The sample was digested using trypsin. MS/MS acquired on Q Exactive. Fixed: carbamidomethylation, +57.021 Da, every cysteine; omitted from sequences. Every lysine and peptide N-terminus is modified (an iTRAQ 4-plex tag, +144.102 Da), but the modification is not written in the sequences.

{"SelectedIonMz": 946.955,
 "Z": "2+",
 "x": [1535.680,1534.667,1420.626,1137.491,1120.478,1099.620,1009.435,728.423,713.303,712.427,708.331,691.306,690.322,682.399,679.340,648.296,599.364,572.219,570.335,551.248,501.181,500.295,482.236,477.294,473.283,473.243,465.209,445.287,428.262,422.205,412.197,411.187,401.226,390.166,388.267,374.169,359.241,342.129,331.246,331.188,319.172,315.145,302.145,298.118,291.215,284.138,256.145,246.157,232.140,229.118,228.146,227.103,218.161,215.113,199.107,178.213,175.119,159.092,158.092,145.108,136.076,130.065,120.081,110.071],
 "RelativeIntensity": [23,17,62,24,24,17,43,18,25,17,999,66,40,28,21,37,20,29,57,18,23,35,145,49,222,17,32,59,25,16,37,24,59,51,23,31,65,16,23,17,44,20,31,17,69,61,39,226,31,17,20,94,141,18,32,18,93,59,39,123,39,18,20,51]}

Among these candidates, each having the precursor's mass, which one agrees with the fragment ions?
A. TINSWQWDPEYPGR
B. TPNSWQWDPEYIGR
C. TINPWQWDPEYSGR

C. b and y ions that find a matching peak: 7 for A, 3 for B and 13 for C.

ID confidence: 0.99
What each peak is: 175.119 = y(1)+ +R, 232.140 = y(2)+ +G, 319.172 = y(3)+ +S, 482.236 = y(4)+ +Y, 708.331 = y(6)+ +PE, 1009.435 = y(8)+ +WD, 1137.491 = y(9)+ +Q, 1420.626 = y(11)+ +PW, 1534.667 = y(12)+ +N, 246.157 = b(1)+ +T, 359.241 = b(2)+ +I, 473.283 = b(3)+ +N, 570.335 = b(4)+ +P, 158.092 = y(1)-NH3+, 215.113 = y(2)-NH3+, 302.145 = y(3)-NH3+, 465.209 = y(4)-NH3+, 690.322 = y(6)-H2O+, 691.306 = y(6)-NH3+, 1120.478 = y(9)-NH3+, 218.161 = a(1)+, 331.246 = a(2)+, 445.287 = a(3)+, 199.107 = internal PE-CO, 227.103 = internal PE, 256.145 = internal PW-CO, 284.138 = internal PW, 315.145 = internal WQ, 342.129 = internal DPE, 390.166 = internal PEY, 412.197 = internal PWQ, 713.303 = internal PWQWD, 136.076 = immonium Y, 159.092 = immonium W, 145.108 = tag ion, 1535.680 = y(12)+ 13C